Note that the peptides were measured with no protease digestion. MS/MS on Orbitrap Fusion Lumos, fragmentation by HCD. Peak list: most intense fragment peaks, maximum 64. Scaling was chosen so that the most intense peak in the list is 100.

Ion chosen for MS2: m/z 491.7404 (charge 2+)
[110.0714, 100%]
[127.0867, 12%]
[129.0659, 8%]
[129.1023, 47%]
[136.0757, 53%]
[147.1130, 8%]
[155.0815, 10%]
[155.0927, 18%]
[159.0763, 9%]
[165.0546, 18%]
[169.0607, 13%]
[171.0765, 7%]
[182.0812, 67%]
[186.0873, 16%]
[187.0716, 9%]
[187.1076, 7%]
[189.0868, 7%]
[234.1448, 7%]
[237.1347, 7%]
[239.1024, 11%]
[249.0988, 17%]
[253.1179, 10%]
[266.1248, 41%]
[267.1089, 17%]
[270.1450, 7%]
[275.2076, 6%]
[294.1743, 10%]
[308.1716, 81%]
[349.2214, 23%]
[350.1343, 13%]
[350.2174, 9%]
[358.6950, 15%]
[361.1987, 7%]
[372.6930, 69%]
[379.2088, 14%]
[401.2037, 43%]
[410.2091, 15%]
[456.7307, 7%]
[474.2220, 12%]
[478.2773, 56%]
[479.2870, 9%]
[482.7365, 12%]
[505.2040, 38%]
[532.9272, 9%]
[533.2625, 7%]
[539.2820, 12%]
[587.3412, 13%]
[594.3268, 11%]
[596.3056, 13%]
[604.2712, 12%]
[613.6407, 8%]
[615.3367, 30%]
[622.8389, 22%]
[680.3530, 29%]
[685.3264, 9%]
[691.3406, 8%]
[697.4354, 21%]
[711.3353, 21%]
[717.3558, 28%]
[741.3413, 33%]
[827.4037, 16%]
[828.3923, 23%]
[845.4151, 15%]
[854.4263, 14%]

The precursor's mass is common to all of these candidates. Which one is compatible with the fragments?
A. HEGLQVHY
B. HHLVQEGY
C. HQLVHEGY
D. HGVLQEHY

C, namely HQLVHEGY.

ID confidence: 0.99
Assignments: 110.0714 [immonium H] | 308.1716 [b5(2+)] | 372.6930 [b6(2+)] | 182.0812 [y1] | 478.2773 [b4] | 136.0757 [immonium Y] | 401.2037 [b7(2+)] | 266.1248 [b2] | 505.2040 [y4] | 615.3367 [b5] | 717.3558 [y6] | 828.3923 [y7-17] | 249.0988 [b2-17] | 267.1089 [internal-HE] | 827.4037 [y7-18] | 845.4151 [y7] | 379.2088 [b3] | 169.0607 [internal-EG-18] | 350.1343 [y3-18] | 587.3412 [a5] | 482.7365 [precursor-18(2+)] | 604.2712 [y5] | 239.1024 [y2] | 159.0763 [internal-EG-28] | 187.0716 [internal-EG] | 350.2174 [internal-LVH] | 237.1347 [internal-VH] | 361.1987 [b3-18]